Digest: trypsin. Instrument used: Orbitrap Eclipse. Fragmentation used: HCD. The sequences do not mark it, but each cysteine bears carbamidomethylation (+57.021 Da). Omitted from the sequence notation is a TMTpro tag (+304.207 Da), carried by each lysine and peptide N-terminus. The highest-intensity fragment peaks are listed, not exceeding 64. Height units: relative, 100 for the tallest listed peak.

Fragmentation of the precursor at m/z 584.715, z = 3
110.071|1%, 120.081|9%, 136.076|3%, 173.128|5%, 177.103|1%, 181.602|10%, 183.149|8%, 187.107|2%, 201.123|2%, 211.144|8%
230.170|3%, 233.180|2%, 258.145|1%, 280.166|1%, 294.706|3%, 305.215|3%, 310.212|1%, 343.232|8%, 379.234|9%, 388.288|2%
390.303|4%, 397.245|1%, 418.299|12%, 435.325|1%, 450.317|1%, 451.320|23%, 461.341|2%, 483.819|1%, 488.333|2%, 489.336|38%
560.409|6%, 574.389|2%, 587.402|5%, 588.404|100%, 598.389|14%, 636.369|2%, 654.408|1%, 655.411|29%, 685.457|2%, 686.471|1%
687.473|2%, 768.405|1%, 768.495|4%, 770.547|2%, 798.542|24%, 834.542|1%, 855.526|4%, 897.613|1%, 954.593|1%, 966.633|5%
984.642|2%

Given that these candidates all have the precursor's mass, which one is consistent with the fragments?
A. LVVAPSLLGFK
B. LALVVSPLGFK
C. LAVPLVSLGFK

C, sequence LAVPLVSLGFK. Matched b and y ions: 7 for A, 7 for B and 13 for C.

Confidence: 99%
Peak identities: y1 at 451.320 | y2 at 598.389 | y3 at 655.411 | y4 at 768.495 | y5 at 855.526 | y6 at 954.593 | b1 at 418.299 | b2 at 489.336 | b3 at 588.404 | b4 at 685.457 | b5 at 798.542 | b6 at 897.613 | b7 at 984.642 | b7-H2O at 966.633 | a1 at 390.303 | a2 at 461.341 | a3 at 560.409 | a5 at 770.547 | int SL-CO at 173.128 | int PL-CO at 183.149 | int VS at 187.107 | int SL at 201.123 | int PL at 211.144 | int SLG at 258.145 | int VPL at 310.212 | int PLVS at 397.245 | immonium F at 120.081 | intact tag at 305.215